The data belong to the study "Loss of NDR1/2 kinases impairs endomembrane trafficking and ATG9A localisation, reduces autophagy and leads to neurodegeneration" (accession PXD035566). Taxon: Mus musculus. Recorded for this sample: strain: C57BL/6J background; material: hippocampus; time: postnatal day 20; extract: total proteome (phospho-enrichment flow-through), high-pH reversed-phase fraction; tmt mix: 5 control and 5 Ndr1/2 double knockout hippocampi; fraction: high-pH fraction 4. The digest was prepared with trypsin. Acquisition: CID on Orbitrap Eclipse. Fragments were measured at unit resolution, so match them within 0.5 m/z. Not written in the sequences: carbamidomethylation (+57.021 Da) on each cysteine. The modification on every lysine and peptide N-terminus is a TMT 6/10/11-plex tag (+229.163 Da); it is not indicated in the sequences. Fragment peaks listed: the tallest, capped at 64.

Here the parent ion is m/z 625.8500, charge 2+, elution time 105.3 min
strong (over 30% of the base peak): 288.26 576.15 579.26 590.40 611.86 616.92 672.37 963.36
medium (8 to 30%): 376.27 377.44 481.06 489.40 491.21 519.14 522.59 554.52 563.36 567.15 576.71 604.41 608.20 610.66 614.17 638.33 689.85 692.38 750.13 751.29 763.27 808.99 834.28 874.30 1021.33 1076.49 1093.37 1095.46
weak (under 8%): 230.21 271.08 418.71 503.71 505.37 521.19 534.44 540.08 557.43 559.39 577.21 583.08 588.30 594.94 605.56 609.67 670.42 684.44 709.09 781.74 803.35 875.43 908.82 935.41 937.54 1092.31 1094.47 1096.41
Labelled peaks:
y2: 288.26
y5: 559.39
b3: 579.26
parent-H2O 2+: 616.92
y6: 672.37
b4: 692.38
b5: 763.27
b6: 834.28
y8: 874.30
y8 M+1: 875.43
a7: 935.41
b7: 963.36
b8: 1076.49
Candidate: FSDLAAELR
Certainty: 99%
Taxon: Mus musculus
Precursor neutral mass: 1249.685 Da
Stretches of unproven order: S2-D3